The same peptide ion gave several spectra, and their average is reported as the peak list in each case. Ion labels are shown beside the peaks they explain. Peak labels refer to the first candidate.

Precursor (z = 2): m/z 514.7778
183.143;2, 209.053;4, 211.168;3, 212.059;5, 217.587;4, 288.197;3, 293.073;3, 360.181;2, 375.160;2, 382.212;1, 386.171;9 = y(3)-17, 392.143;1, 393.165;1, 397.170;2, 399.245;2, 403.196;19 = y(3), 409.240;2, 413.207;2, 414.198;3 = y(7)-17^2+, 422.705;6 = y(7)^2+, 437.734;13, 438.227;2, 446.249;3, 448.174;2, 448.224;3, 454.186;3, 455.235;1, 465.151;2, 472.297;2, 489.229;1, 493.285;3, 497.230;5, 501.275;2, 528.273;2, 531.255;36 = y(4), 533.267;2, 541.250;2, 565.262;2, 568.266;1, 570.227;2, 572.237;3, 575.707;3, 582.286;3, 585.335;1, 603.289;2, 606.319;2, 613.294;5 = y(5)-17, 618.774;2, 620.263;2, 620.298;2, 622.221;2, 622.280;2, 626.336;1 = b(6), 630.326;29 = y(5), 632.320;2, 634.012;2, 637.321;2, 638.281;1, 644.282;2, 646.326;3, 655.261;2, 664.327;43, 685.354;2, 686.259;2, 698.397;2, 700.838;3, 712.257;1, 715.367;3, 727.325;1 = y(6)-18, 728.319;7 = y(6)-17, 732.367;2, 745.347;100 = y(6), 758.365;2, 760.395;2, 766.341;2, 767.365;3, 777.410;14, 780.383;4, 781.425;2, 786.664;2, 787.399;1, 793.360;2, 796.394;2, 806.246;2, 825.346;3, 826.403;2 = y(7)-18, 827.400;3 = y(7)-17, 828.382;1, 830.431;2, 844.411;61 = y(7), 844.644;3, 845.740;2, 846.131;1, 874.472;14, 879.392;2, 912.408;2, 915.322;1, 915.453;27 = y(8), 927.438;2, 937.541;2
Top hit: LAVDVQNNR, probability 99%
Monoisotopic mass: 1027.5411 Da
Share of listed intensity explained: 55%

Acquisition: The sample was prepared from Zea mays. Method used for fragmentation: CID.